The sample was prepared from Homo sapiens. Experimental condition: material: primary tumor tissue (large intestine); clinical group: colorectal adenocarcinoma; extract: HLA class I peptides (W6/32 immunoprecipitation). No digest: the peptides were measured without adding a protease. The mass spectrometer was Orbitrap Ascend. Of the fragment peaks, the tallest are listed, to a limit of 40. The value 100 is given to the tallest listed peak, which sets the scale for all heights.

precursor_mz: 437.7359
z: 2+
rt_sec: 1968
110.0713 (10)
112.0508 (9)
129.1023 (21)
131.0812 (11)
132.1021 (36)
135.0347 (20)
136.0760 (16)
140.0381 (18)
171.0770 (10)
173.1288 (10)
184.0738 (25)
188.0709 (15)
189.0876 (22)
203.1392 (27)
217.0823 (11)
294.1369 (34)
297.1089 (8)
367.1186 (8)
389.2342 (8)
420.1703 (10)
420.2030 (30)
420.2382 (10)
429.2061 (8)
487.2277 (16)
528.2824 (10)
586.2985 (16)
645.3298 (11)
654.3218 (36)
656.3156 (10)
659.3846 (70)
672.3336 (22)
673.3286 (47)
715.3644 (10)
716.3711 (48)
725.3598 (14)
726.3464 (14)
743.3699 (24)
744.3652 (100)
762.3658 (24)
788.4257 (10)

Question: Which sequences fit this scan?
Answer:
- KADNVGSAL	very high, 99%

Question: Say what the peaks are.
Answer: 132.1021 y1, 203.1392 y2, 429.2061 b4, 528.2824 b5, 654.3218 b7-H2O, 672.3336 b7, 725.3598 b8-H2O, 726.3464 b8-NH3, 743.3699 b8
Another precursor seems to contribute: SENRVSAL, 2+, precursor 438.23. Ions: 217.0823 b2, 487.2277 b4, 586.2985 b5, 659.3846 y6, 673.3286 b6, 744.3652 b7, 788.4257 y7